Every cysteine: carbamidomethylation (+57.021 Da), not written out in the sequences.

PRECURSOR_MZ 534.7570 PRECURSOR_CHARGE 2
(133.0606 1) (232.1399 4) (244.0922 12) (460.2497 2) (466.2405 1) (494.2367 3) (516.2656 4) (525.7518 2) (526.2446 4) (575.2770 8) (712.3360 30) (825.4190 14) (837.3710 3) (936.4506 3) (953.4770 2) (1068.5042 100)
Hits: {"DQIHDVEGR": "99%"}
Mods: none
Formula: C43H69N15O17
Monoisotopic mass: 1067.4996 Da
Error: -0.1 ppm
Intensity explained: 97%
Bonds covered: 6 of 8
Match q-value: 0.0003
Precursor neutral mass: 1067.499 Da
Order not shown by the fragments: V6-E7, G8-R9
Fragment assignments: 232.14 y2 +GR, 460.25 y4 +VE, 575.28 y5 +D, 712.34 y6 +H, 825.42 y7 +I, 953.48 y8 +Q, 244.09 b2 +DQ, 494.24 b4 +IH, 837.37 b7 +DVE, 936.45 y8-NH3, 466.24 a4, 525.75 prec-H2O++, 526.24 prec-NH3++, 1068.50 prec

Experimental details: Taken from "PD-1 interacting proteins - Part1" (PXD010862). Sample: Mus musculus. Conditions of this sample: material: CD4+ effector T cells; extract: Strep-Tactin affinity purification of PD-1 complexes. The protein sample was treated with trypsin for digestion. Spectra from Orbitrap Fusion Lumos. The software merged each recognised isotope cluster into one peak at charge 1.